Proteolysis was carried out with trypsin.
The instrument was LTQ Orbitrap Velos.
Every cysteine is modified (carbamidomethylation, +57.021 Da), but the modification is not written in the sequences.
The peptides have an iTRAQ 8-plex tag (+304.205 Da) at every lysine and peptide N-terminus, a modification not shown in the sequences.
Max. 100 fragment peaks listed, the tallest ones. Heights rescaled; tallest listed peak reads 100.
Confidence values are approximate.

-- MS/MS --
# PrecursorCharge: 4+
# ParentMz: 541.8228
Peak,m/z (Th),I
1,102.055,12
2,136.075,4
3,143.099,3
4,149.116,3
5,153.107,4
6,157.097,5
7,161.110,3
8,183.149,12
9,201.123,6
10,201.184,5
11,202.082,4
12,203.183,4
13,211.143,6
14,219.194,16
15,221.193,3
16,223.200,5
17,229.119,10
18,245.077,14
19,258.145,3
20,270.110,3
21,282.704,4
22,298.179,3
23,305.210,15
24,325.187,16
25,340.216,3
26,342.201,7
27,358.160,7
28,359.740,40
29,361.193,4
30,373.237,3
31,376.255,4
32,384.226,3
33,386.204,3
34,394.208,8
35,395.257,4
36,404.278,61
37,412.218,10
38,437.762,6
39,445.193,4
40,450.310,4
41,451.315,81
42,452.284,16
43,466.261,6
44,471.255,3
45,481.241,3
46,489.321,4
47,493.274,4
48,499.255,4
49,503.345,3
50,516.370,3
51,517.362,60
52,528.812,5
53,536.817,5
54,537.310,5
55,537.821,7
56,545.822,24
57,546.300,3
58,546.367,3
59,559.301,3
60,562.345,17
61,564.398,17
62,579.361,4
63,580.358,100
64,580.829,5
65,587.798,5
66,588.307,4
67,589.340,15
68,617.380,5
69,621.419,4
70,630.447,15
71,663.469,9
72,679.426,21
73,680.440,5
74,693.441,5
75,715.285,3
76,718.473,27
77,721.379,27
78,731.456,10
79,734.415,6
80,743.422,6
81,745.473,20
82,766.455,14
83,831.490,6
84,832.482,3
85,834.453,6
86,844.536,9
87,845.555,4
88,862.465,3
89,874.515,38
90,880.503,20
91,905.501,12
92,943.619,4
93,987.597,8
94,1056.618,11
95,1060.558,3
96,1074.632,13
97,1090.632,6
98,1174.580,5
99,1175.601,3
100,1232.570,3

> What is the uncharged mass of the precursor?
With 1.00728 as the proton mass, (m/z − 1.00728) × 4 = 2163.262 Da.

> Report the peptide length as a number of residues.
Residue count: 14.

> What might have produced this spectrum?
VILDELSPINSVEK (firm, 99%)

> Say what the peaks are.
451.315 (y1), 580.358 (y2), 679.426 (y3), 340.216 (y3++), 766.455 (y4), 880.503 (y5), 1090.632 (y7), 545.822 (y7++), 589.340 (y8++), 404.278 (b1), 517.362 (b2), 630.447 (b3), 745.473 (b4), 874.515 (b5), 987.597 (b6), 1074.632 (b7), 562.345 (y2-H2O), 536.817 (y7-H2O++), 580.829 (y8-NH3++), 1056.618 (b7-H2O), 183.149 (int PI-CO), 201.123 (int LS), 202.082 (int NS), 211.143 (int PI), 229.119 (int LD), 245.077 (int DE), 325.187 (int PIN), 342.201 (int ILD), 358.160 (int LDE), 412.218 (int SPIN), 445.193 (int DELS), 102.055 (immonium E), 305.210 (whole tag)